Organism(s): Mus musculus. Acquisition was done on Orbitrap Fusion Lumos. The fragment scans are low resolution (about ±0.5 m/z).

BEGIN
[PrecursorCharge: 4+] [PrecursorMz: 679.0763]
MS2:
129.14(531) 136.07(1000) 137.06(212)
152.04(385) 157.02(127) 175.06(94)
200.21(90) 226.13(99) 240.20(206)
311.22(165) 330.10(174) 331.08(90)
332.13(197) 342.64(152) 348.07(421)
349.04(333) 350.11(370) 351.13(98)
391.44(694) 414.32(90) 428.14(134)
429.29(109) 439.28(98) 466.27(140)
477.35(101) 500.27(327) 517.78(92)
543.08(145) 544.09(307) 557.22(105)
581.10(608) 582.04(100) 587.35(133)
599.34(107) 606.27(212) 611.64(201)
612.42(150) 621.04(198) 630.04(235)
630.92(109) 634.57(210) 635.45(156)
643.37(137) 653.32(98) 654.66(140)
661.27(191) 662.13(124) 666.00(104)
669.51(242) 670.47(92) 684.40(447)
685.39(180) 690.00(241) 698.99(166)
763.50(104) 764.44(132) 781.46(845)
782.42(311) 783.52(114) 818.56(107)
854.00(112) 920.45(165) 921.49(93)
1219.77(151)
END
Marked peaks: 781.46: y8; 391.44: y8++; 129.14: y1-H2O; 684.40: y7; 500.27: y5; 782.42: y8 iso1; 332.13: y3; 685.39: y7 iso1; 698.99: b14-H3PO4++; 920.45: b9-H3PO4; 1219.77: y13; 654.66: precursor-H3PO4++++; 587.35: y6; 764.44: y8-NH3; 157.02: b2-H3PO4; 854.00: b18-H3PO4++; 818.56: b17-H3PO4++; 439.28: b4; 921.49: b9-H3PO4 iso1
First choice: SS[Phospho]PSNRPPDGPGHQPAAAKPPSPAQGK
How sure: 60%
Next best: S[Phospho]SPSNRPPDGPGHQPAAAKPPSPAQGK (prob. 20%); SSPS[Phospho]NRPPDGPGHQPAAAKPPSPAQGK (prob. 20%)
Source protein: E3 ubiquitin-protein ligase ZFP91 (Zfp91, Q62511); Position in protein: 85-111; Taxon: Mus musculus